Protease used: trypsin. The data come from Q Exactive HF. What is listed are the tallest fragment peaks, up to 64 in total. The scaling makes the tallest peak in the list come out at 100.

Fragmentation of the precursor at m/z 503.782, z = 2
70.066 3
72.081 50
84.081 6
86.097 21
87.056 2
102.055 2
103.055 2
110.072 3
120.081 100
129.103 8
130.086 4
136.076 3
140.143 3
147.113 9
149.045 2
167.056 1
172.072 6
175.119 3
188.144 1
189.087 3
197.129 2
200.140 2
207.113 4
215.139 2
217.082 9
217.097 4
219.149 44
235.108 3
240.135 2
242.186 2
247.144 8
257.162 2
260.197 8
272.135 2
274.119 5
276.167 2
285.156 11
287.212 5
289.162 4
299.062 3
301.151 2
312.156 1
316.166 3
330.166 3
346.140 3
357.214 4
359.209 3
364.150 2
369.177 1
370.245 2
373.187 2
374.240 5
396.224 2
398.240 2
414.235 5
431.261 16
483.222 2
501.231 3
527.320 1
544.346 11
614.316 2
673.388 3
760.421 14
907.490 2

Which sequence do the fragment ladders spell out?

With a charge of 2+, the precursor at m/z 503.782 amounts to 1005.549 Da as a neutral molecule.

y series | from C-terminus | start H2O + H+ (19.018):
y1 147.113: +128.095 = K
y2 260.197: +113.084 = L/I
y3 374.240: +114.043 = N
y4 431.261: +57.021 = G
y5 544.346: +113.085 = L/I
y6 673.388: +129.042 = E
y7 760.421: +87.033 = S
y8 907.490: +147.069 = F
From the last y ion up to MH+: 99.07 = V

The matching sequence is VFSEIGNLK, which has a calculated mass of 1005.549 Da. These steps cannot tell L from I.

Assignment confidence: 99%
Fragment assignments: [(72.081, "immonium V"), (84.081, "immonium K-NH3"), (86.097, "immonium L/I"), (87.056, "immonium N"), (102.055, "immonium E"), (120.081, "immonium F"), (129.103, "y1-H2O"), (130.086, "y1-NH3"), (147.113, "y1"), (172.072, "internal GN"), (189.087, "internal SE-CO"), (207.113, "internal FS-CO"), (217.082, "internal SE"), (217.097, "internal FS-H2O"), (219.149, "a2"), (235.108, "internal FS"), (242.186, "y2-H2O"), (247.144, "b2"), (260.197, "y2"), (285.156, "internal IGN"), (312.156, "internal SEI-H2O"), (316.166, "b3-H2O"), (330.166, "internal SEI"), (346.140, "internal FSE-H2O"), (357.214, "y3-NH3"), (364.150, "internal FSE"), (374.240, "y3"), (398.240, "internal IGNL"), (414.235, "y4-NH3"), (431.261, "y4"), (527.320, "y5-NH3"), (544.346, "y5"), (673.388, "y6"), (760.421, "y7"), (907.490, "y8")]